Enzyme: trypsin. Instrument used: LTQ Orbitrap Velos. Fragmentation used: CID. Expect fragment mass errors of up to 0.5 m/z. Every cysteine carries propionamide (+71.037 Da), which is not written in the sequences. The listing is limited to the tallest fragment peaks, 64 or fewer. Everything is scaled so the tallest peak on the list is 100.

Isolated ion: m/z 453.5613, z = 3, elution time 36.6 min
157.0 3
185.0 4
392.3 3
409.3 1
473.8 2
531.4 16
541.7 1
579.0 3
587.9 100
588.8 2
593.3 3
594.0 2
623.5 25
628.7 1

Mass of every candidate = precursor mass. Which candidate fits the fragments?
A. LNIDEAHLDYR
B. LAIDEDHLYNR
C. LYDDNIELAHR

Option B.

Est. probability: 99%
Assigned peaks: 185.0 = b2; 392.3 = y9^3+; 473.8 = y7^2+; 531.4 = y8^2+; 587.9 = y9^2+; 593.3 = b10^2+; 623.5 = y10^2+